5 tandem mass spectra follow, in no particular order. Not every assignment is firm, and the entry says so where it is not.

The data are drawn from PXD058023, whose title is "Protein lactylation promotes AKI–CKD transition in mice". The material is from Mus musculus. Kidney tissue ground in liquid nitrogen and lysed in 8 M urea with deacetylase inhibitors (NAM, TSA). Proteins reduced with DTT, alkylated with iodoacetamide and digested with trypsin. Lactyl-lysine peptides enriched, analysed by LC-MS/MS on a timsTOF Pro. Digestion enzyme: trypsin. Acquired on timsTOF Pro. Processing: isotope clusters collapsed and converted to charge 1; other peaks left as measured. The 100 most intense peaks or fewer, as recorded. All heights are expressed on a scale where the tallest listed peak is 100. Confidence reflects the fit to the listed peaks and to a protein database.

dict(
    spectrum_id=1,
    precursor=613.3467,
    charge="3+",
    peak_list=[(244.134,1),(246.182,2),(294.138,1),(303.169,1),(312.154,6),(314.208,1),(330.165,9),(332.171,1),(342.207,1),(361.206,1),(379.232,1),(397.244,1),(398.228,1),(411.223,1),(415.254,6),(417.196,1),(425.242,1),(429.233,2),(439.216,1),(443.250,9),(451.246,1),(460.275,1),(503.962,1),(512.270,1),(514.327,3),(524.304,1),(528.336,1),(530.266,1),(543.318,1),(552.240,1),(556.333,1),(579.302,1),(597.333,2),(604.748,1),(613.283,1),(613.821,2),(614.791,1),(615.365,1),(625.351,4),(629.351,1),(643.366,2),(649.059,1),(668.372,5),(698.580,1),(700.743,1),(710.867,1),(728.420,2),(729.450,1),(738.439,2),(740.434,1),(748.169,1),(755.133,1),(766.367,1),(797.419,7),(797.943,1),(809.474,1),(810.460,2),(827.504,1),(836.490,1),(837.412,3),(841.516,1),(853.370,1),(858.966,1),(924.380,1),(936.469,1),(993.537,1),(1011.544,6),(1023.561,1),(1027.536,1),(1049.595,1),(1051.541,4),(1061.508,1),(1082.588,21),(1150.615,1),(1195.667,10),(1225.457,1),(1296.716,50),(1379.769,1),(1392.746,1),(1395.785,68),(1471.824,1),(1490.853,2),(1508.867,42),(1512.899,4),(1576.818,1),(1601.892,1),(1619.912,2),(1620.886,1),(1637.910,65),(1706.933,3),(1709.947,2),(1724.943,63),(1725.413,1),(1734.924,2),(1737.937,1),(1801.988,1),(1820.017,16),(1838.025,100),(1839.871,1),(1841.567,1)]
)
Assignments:
y2 246.182
y3 361.206
y4 460.275
y5 597.333
y6 668.372
y7 797.419
y8 1011.544
y9 1082.588
y10 1195.667
y11 1296.716
y12 1395.785
y13 1508.867
y14 1637.910
y15 1724.943
b3 330.165
b4 443.250
b6 643.366
y8-H2O 993.537
y13-H2O 1490.853
y14-H2O 1619.912
y14-NH3 1620.886
y14-H2O(2+) 810.460
y15-H2O 1706.933
b3-H2O 312.154
b4-H2O 425.242
b5-H2O 524.304
b6-H2O 625.351
b7-H2O 738.439
b8-H2O 809.474
a4 415.254
precursor 1838.025
internal IVT 314.208
internal SEIV 429.233
Peptide call: LSEIVTLAK[+86.0368]EAHVDVK, 0.90
Error: -0.8 ppm | Matched intensity: 85% | Bond coverage: 14 of 15 | Residues the ladder does not order: V15-K16

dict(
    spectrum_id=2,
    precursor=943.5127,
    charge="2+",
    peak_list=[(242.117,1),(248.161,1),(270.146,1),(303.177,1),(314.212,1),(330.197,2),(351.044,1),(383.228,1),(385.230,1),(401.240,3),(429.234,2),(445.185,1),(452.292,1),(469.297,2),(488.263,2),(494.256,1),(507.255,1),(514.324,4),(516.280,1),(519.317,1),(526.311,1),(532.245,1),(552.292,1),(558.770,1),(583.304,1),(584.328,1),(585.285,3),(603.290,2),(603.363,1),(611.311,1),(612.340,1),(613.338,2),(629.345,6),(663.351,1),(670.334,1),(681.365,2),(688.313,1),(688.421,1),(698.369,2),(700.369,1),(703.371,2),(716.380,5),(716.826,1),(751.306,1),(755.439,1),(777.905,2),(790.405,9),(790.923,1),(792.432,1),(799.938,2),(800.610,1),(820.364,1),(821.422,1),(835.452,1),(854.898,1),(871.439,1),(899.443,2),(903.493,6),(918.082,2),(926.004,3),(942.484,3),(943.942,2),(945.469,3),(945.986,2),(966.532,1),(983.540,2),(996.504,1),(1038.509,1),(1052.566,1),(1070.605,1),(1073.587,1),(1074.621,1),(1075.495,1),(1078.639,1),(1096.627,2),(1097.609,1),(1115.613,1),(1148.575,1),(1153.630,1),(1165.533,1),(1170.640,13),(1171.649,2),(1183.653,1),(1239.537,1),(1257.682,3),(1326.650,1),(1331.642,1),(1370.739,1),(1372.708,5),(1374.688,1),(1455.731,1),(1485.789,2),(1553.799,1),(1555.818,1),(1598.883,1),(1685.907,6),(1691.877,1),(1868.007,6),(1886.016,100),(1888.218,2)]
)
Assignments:
y2 303.177
y5 703.371
y6 790.405
y7 903.493
y9 1073.587
y10 1170.640
y11 1257.682
y12 1372.708
y13 1485.789
y14 1598.883
y14(2+) 799.938
y15 1685.907
b4 401.240
b5 514.324
b6 629.345
b7 716.380
b10 983.540
b11 1096.627
b12 1183.653
b15(2+) 792.432
y10-NH3 1153.630
y14-H2O(2+) 790.923
b3-H2O 270.146
b4-H2O 383.228
b7-H2O 698.369
precursor 1886.016
internal SIID 429.234
y10 M+1 1171.649
Peptide call: SISIIDSPGILSGEK[+86.0368]QR, 0.90
Error: -2.5 ppm | Matched intensity: 68% | Bond coverage: 11 of 16 | Residues the ladder does not order: S1-I2, G9-I10, G13-K15, Q16-R17

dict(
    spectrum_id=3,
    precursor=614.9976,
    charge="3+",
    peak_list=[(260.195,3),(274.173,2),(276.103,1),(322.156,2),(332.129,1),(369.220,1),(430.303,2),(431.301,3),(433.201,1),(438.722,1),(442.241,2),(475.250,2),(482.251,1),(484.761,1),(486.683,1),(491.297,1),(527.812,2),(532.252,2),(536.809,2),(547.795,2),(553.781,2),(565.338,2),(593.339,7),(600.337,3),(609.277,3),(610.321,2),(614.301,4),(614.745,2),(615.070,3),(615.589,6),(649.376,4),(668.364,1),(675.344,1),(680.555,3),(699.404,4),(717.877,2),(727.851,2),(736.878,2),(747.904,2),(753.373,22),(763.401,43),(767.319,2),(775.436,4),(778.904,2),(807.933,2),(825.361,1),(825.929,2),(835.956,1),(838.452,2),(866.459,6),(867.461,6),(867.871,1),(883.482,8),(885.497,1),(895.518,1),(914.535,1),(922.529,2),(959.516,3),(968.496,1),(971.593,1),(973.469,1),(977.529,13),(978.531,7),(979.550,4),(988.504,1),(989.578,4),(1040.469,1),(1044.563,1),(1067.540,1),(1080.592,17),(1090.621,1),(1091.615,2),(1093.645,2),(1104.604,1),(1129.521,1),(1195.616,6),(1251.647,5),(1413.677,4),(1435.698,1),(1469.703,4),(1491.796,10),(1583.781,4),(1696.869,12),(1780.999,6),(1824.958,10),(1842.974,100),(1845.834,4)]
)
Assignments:
y2 260.195
y4 430.303
y7 763.401
y8 977.529
y9 1090.621
b6 593.339
b7 753.373
b8 866.459
b9 1080.592
b10 1195.616
b12 1413.677
b14 1583.781
b15 1696.869
y7-CH4SO 699.404
y8-H2O 959.516
y9-H2O(2+) 536.809
a8 838.452
precursor 1842.974
internal M[+15.9949]AG 276.103
b8 M+1 867.461
y8 M+1 978.531
Peptide call: AGTHILC[+57.0215]IK[+86.0368]DM[+15.9949]AGLLK, 0.90
Error: -1.8 ppm | Matched intensity: 63% | Bond coverage: 8 of 15 | Residues the ladder does not order: A1-L6, M11-A12, G13-L14

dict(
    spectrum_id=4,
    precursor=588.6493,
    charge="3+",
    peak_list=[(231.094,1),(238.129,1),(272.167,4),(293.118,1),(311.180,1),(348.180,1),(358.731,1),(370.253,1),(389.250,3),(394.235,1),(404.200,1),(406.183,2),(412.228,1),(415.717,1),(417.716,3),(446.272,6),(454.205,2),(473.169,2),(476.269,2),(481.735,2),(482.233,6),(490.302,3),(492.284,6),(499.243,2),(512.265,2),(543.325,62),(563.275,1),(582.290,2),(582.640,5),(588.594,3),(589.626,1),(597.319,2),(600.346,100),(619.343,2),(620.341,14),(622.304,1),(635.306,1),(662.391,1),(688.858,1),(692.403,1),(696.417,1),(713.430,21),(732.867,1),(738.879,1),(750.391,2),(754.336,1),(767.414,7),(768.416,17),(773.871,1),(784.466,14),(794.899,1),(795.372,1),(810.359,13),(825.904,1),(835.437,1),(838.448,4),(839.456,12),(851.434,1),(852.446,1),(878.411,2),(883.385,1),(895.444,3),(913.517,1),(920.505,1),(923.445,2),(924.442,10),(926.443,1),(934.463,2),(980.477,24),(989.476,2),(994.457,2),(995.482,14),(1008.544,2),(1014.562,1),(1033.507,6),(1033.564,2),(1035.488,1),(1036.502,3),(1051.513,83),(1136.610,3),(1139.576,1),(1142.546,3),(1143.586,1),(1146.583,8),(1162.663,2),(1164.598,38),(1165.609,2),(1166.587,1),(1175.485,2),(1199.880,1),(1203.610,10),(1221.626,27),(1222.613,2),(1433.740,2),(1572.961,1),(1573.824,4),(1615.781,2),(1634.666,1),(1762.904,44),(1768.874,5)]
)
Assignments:
y3 389.250
y4 446.272
y5 543.325
y5(2+) 272.167
y6 600.346
y7 713.430
y8 784.466
y9 913.517
y10 1014.562
b3 490.302
b4 619.343
b5 750.391
b6 851.434
b7 980.477
b8 1051.513
b9 1164.598
b10 1221.626
b13(2+) 738.879
b7-H2O(2+) 481.735
b7-NH3(2+) 482.233
b8-H2O 1033.507
b9-H2O 1146.583
b10-H2O 1203.610
a9 1136.610
b9 M+1 1165.609
Peptide call: KFK[+86.0368]EMTEALGPGTIR, 0.55; K[+86.0368]FKEMTEALGPGTIR, 0.35
Positional isomers that this scan does not fully resolve.

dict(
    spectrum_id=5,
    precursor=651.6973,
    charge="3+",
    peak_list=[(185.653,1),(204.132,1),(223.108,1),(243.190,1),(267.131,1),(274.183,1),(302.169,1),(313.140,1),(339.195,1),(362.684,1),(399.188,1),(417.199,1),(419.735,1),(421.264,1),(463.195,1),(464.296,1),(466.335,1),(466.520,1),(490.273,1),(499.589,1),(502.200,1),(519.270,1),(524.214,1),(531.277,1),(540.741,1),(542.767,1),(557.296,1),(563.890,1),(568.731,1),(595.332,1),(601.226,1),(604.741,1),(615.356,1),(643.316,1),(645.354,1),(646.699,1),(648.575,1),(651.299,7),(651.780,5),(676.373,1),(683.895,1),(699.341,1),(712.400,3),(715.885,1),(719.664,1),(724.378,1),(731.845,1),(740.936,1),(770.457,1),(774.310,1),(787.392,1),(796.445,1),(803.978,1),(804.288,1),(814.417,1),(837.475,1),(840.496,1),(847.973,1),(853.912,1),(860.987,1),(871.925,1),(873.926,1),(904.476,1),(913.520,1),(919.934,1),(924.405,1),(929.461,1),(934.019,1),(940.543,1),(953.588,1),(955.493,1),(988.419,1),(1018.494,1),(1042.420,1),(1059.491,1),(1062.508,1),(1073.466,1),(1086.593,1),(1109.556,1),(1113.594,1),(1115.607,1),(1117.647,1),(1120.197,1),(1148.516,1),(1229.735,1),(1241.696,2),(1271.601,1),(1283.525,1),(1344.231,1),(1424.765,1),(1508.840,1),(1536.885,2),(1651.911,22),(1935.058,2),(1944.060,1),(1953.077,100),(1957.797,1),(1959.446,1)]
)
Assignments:
y2 204.132
y7 615.356
y8 712.400
y9 840.496
y10 953.588
y12 1229.735
y13(2+) 683.895
y15 1536.885
y16 1651.911
b2 302.169
b3 417.199
b6(2+) 362.684
b9 1113.594
b9(2+) 557.296
b10 1241.696
b13 1508.840
b3-H2O 399.188
precursor 1953.077
Peptide call: SK[+86.0368]N[+0.9840]GIHLYLKPLGPGSGK, 0.40; something unlisted, 0.60